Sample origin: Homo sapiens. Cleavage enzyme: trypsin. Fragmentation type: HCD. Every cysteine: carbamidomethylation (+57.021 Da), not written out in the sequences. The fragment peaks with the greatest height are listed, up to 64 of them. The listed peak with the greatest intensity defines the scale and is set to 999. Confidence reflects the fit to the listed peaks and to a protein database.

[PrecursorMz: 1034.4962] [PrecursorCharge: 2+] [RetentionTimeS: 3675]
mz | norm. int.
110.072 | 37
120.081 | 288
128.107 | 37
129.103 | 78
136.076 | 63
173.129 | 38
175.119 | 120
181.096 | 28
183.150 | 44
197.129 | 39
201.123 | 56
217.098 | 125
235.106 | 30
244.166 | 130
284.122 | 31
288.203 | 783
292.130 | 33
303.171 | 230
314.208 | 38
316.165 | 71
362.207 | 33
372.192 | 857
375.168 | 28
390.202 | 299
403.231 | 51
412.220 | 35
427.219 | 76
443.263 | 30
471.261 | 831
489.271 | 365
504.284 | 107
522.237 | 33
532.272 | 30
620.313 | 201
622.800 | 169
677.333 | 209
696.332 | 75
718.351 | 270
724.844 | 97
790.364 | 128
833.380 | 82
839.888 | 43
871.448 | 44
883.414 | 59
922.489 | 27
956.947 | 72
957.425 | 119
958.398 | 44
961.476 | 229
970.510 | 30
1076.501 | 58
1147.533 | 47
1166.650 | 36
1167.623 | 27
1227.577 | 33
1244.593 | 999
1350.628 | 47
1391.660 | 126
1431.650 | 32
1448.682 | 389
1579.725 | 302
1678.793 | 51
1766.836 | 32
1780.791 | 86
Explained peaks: y1+ at 175.119, y2+ at 288.203, y3+ at 403.231, y4+ at 532.272, y5+ at 718.351, y6+ at 833.380, y7+ at 961.476, y8+ at 1076.501, y9+ at 1147.533, y10+ at 1244.593, y10++ at 622.800, y11+ at 1391.660, y11++ at 696.332, y12+ at 1448.682, y12++ at 724.844, y13+ at 1579.725, y13++ at 790.364, y14+ at 1678.793, y15++ at 883.414, y16++ at 956.947, b2+ at 303.171, b3+ at 390.202, b4+ at 489.271, b5+ at 620.313, b6+ at 677.333, b15+ at 1780.791, y12-NH3+ at 1431.650, b3-H2O+ at 372.192, b4-H2O+ at 471.261, a1+ at 128.107, a3+ at 362.207, internal-FS-H2O at 217.098, internal-FS at 235.106, internal-PAD at 284.122, internal-FPA at 316.165, internal-SVMG at 375.168, internal-PADK at 412.220, immonium F at 120.081
Suggested sequence: [Acetyl]-IFSVMGFPADKDWEDIR
Chance of being right: 99%
Modifications: acetylation on the N-terminus
Intensity explained: 86%
Bonds covered: 16 of 16
Protein: Cyclin-dependent kinase 19 (CDK19, Q9BWU1)
Taxon: Homo sapiens
Stretches of unproven order: none